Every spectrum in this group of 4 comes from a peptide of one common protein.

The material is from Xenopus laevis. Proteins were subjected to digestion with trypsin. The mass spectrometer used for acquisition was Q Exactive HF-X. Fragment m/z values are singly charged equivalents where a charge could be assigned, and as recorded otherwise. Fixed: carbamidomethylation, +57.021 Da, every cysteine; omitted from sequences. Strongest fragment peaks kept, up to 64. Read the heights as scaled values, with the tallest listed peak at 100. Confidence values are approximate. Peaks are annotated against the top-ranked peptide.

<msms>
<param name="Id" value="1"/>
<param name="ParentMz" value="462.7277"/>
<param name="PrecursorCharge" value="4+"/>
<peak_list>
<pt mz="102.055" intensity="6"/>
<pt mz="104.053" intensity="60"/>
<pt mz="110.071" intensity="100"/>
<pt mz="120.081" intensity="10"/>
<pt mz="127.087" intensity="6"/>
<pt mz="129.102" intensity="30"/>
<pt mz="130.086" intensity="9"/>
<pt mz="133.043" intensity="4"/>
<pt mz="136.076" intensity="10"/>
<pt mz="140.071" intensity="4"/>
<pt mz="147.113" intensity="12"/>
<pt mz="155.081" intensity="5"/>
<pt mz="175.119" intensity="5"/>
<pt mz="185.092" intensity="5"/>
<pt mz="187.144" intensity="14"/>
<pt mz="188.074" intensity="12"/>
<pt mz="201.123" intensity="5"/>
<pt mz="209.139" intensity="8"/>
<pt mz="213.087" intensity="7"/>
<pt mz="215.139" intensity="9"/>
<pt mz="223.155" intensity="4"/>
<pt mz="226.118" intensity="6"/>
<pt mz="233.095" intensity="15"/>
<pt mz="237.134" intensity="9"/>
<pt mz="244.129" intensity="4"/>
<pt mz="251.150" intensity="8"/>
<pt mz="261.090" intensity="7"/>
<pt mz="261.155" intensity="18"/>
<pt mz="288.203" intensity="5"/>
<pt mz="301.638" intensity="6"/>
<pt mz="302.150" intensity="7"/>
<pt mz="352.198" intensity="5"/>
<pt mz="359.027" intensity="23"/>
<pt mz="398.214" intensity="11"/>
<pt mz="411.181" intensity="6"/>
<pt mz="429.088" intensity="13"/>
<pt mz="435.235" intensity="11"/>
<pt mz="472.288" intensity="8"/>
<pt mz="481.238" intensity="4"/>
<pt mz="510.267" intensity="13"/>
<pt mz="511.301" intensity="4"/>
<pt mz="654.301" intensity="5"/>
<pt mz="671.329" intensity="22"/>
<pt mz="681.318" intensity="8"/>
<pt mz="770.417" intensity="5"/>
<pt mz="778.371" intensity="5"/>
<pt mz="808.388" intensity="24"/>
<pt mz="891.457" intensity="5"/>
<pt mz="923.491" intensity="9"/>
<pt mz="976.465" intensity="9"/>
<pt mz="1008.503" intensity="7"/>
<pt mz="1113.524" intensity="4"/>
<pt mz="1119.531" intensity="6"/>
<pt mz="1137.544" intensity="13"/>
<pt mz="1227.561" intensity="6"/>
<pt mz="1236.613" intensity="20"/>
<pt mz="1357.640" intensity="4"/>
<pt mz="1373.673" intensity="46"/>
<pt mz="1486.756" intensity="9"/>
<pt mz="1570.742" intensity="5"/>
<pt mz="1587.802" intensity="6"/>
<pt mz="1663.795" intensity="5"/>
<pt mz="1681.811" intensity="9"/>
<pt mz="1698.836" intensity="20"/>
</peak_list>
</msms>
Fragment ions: y1 +K at 147.11, y2 +N at 261.16, y3 +H at 398.21, y4 +L at 511.30, y5 +C at 671.33, y6 +H at 808.39, y8 +SL at 1008.50, y9 +E at 1137.54, y10 +V at 1236.61, y11 +H at 1373.67, y12 +L at 1486.76, y13 +T at 1587.80, b2 +ME at 261.09, y1-18 at 129.10, y1-17 at 130.09, y2-17 at 244.13, y5-17 at 654.30, y9-18 at 1119.53, y14-18 at 1698.84, a2 at 233.10, int TL-28 at 187.14, int SL at 201.12, int HV-28 at 209.14, int TL at 215.14, int LH-28 at 223.16, int HV at 237.13, int LH at 251.15, int TLH at 352.20, int LHC at 411.18, int ETLH at 481.24, immonium E at 102.06, immonium M at 104.05, immonium H at 110.07, immonium C(cam) at 133.04
Top hit: METLHVESLHCLHNK
Chance of being right: 99%

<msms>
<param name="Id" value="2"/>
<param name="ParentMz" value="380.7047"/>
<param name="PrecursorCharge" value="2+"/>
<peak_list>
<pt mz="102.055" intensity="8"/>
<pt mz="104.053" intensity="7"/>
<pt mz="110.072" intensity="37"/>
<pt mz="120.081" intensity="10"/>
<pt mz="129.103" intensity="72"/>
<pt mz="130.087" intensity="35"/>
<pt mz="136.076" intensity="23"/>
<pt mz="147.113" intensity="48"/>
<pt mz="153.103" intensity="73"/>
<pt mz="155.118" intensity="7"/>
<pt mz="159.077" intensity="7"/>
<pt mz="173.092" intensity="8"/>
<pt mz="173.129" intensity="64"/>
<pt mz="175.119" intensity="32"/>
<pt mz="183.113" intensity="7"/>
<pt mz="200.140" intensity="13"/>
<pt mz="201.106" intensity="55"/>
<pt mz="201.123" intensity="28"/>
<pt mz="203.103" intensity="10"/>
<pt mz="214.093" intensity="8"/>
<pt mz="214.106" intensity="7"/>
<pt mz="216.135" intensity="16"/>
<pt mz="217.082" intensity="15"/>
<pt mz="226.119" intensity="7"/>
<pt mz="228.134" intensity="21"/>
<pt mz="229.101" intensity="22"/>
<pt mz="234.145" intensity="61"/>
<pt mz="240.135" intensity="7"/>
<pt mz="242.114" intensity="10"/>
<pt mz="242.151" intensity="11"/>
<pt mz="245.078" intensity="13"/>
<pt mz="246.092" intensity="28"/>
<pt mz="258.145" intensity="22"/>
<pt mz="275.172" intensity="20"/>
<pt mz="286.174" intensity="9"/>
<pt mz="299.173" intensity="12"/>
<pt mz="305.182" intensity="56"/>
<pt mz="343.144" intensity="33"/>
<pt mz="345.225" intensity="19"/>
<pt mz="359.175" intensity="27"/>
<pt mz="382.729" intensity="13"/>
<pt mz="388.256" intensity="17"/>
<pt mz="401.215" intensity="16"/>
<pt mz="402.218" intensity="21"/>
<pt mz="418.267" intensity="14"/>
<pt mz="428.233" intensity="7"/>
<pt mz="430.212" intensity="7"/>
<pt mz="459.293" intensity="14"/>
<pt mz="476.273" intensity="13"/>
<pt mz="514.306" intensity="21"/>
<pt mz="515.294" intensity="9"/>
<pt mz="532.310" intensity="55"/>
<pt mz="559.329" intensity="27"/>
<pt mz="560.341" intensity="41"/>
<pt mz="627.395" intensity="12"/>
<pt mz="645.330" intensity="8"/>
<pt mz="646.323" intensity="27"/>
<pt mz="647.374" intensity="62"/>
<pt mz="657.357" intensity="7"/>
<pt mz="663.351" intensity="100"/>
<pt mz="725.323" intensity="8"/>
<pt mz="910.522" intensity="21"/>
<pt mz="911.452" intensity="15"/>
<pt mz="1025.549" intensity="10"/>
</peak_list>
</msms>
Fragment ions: y1 +K at 147.11, y2 +S at 234.15, y3 +A at 305.18, y4 +L at 418.27, y5 +N at 532.31, y6 +M at 663.35, b2 +PM at 229.10, b3 +N at 343.14, y1-18 at 129.10, y1-17 at 130.09, y2-18 at 216.14, y4-17^2 at 201.12, y5-17^2 at 258.15, y6-17 at 646.32, a2 at 201.11, int AS at 159.08, int NL-28 at 200.14, int NL at 228.13, int MN at 246.09, int NLA at 299.17, int MNL at 359.18, int MNLA at 430.21, immonium M at 104.05
Top hit: PMNLASK
Chance of being right: 99%

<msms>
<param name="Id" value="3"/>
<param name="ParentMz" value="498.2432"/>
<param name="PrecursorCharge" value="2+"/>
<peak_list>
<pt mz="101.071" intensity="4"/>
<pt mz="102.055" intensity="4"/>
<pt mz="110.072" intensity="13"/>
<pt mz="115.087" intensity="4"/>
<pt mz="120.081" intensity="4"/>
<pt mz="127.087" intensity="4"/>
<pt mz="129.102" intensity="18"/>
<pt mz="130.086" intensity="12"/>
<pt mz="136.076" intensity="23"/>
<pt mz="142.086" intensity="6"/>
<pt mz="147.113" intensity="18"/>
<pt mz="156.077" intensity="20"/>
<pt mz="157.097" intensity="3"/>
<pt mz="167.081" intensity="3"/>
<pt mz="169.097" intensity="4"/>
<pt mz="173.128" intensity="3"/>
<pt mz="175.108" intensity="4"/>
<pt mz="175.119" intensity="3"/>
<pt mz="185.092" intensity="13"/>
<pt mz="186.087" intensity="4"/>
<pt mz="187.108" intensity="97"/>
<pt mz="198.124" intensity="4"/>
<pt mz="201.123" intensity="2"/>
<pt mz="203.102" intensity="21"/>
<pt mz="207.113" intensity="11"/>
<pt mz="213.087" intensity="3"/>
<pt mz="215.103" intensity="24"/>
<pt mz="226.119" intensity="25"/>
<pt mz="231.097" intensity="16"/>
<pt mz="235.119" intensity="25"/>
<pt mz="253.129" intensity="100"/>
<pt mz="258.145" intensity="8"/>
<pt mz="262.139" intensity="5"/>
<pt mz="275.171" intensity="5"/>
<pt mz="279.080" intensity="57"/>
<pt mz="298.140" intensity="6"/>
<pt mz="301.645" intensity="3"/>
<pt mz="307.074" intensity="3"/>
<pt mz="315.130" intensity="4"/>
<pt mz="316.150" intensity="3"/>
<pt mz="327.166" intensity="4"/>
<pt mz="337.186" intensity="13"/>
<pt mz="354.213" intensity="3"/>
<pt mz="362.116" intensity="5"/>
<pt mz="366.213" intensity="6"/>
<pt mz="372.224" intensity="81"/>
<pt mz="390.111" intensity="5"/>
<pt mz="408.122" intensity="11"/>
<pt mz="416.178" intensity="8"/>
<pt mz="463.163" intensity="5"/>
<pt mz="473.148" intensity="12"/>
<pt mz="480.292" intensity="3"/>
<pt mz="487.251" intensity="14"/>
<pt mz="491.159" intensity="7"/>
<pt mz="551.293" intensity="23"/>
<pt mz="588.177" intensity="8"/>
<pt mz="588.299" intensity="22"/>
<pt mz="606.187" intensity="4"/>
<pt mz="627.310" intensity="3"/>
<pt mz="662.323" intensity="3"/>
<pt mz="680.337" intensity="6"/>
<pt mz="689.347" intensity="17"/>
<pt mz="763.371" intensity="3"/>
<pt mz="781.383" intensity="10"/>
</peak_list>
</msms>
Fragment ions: y1 +H at 156.08, y2 +P at 253.13, y3 +I at 366.21, y5 +GQ at 551.29, y6 +E at 680.34, y7 +T at 781.38, b2 +DV at 215.10, b3 +T at 316.15, y2-18 at 235.12, y6-18 at 662.32, y7-18 at 763.37, b3-18 at 298.14, a2 at 187.11, int EGQ at 315.13, int TEGQ at 416.18, immonium Q at 101.07, immonium E at 102.06, immonium H at 110.07
Top hit: DVTEGQIPH
Chance of being right: 99%

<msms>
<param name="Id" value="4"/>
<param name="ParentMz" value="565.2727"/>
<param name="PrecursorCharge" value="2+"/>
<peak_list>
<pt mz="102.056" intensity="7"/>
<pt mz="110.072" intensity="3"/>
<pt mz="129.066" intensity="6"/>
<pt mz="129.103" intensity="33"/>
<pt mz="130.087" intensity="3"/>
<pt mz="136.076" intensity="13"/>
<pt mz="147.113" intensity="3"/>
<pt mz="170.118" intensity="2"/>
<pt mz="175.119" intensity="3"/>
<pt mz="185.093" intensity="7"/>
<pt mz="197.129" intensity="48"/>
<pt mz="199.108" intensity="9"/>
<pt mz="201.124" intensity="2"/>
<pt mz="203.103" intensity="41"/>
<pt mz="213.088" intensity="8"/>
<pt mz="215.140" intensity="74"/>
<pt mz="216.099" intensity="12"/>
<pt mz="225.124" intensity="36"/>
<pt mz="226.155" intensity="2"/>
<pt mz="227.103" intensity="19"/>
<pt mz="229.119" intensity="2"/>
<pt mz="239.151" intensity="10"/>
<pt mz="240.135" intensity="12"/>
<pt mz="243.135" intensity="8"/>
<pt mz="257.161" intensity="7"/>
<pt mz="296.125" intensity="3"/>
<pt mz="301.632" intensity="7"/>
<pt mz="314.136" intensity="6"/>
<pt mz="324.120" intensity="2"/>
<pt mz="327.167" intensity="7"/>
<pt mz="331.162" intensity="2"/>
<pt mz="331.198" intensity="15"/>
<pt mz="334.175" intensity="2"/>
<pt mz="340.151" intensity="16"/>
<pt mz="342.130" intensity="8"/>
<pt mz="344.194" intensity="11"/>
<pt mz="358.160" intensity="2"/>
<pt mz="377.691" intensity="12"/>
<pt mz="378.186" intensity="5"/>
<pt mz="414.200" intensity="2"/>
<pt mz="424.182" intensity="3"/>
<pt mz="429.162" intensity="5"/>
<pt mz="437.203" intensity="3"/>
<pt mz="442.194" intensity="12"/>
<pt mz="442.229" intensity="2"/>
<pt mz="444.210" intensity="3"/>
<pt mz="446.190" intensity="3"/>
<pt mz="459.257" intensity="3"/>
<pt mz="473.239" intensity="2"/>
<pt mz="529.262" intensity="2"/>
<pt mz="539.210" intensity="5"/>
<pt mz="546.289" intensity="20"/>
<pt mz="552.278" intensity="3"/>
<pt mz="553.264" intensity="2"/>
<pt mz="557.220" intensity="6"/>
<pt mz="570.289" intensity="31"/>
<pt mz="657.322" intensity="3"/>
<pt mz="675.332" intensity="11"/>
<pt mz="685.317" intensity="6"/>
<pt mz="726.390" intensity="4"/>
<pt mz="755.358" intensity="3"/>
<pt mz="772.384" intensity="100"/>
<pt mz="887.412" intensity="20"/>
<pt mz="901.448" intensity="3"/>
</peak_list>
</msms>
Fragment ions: y2 +PS at 203.10, y3 +K at 331.20, y4 +Q at 459.26, y5 +S at 546.29, y6 +E at 675.33, y7 +P at 772.38, y8 +D at 887.41, y8^2 at 444.21, b2 +EI at 243.14, b3 +D at 358.16, y2-18 at 185.09, y4-17 at 442.23, y5-17 at 529.26, y6-18 at 657.32, y7-17 at 755.36, y7-18^2 at 377.69, y7-17^2 at 378.19, b2-18 at 225.12, b3-18 at 340.15, b4-18 at 437.20, a1 at 102.06, a2 at 215.14, int PE-28 at 199.11, int ID-28 at 201.12, int DP at 213.09, int SQ at 216.10, int KP at 226.16, int PE at 227.10, int ID at 229.12, int QK at 257.16, int PES-18 at 296.13, int PES at 314.14, int DPE-18 at 324.12, int DPE at 342.13, int SQK at 344.19, int DPES at 429.16, int PESQ at 442.19, int ESQK at 473.24, int PESQK at 570.29
Top hit: EIDPESQKPS
Chance of being right: 99%

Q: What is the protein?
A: Alpha-2-antiplasmin isoform X1 (serpinf2.L, A0A1L8HD88).

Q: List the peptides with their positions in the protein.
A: EIDPESQKPS (229-238), METLHVESLHCLHNK (266-280), PMNLASK (323-329), DVTEGQIPH (343-351).

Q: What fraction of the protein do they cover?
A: In residues: 41 of 591, or 7%.